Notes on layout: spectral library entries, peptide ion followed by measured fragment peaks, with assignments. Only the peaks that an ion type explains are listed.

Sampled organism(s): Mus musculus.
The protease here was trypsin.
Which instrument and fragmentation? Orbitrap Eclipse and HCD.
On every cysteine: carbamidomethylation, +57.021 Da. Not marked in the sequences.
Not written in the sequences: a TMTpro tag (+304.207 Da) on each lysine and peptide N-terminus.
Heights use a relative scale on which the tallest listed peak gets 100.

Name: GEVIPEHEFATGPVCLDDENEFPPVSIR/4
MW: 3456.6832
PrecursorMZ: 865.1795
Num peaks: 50
110.071 8 imm(H)
120.081 7 imm(F)
175.119 13 y1
226.082 4 int EN-H2O
244.093 5 int EN
246.127 11 int CL-CO
274.122 5 int CL
294.182 6 int PPV
334.708 17 y6^2
375.235 24 y3
381.214 4 int PPVS
389.149 7 int CLD
491.279 9 b2
493.205 5 int PEHE
504.177 7 int CLDD
533.797 13 b7^2
571.357 28 y5
590.348 30 b3
598.318 32 b8^2
651.384 9 y6-NH3
668.410 100 y6
671.853 25 b9^2
675.438 4 a4
703.432 54 b4
707.371 22 b10^2
711.310 4 int PEHEFA
748.890 16 b11-H2O^2
749.391 17 b11-H2O^2 13C
757.895 8 b11^2
777.401 19 b12-H2O^2
786.406 19 b12^2
815.479 35 y7
834.933 5 b13^2
835.434 7 b13^2 13C
884.466 16 b14^2
884.968 19 b14^2 13C
929.528 18 b6
944.521 10 y8
964.481 5 b15^2
1058.564 12 y9
1066.587 4 b7
1170.588 4 y10-NH3
1187.605 4 y10
1195.630 6 b8
1302.636 4 y11
1342.700 4 b9
1400.639 3 y12-NH3
1413.736 4 b10
1417.663 5 y12
1418.664 5 y12 13C
Reliability: firm, 99%

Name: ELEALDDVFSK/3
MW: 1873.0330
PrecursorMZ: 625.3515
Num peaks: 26
120.081 22 imm(F)
201.123 3 int LD-CO
229.118 5 int LD
231.061 3 int DD
300.155 4 int ALD
305.214 11 whole tag
344.145 8 int LDD
415.182 5 int ALDD
434.257 14 b1
451.320 61 y1
538.352 70 y2
547.341 16 b2
648.389 3 a3
667.408 6 y3-H2O
676.383 64 b3
685.420 75 y3
719.425 4 a4
729.410 6 b4-H2O
747.421 100 b4
784.488 4 y4
860.504 14 b5
899.515 3 y5
975.531 12 b6
1014.544 3 y6
1090.558 69 b7
1189.626 9 b8
Reliability: firm, 99%